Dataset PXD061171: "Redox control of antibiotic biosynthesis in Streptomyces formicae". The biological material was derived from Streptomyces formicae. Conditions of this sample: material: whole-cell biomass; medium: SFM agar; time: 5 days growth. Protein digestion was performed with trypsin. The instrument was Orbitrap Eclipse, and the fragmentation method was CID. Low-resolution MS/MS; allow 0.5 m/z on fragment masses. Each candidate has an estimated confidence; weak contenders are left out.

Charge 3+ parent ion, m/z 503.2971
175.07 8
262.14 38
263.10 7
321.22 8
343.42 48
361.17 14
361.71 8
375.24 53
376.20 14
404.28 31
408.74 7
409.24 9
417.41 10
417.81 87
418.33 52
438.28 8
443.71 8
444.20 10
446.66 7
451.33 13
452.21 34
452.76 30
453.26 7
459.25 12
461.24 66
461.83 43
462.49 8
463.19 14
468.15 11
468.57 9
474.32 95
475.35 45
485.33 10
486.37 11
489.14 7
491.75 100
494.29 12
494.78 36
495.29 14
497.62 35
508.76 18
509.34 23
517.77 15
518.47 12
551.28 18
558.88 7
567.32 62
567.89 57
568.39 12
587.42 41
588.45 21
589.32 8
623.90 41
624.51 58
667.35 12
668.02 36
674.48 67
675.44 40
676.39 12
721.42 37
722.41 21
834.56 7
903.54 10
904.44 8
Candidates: {"[TMTpro]-GTSGNLSLVLSR": 0.99}
Modifications: a TMTpro tag on the N-terminus; Chemical formula: C58[13C]7H115N17[15N]2O21; Monoisotopic mass: 1506.8690 Da; Bond coverage: 9 of 11; Source protein: Multifunctional fusion protein (mtnB, A0A291Q4R2); Residues: 278-289
Fragment ions:
mz,ion
474.32,y4
417.81,b6^2
674.48,y6
461.24,b7^2
567.32,b9^2
375.24,y3
623.90,b10^2
587.42,y5
262.14,y2
721.42,b5
497.62,precursor-H2O^3
722.41,b5 M+1
588.45,y5 M+1
508.76,b8-H2O^2
517.77,b8^2
463.19,b2
376.20,y3 M+1
451.33,y8^2
667.35,b11^2
903.54,b7-H2O
175.07,y1
408.74,b6-H2O^2
834.56,b6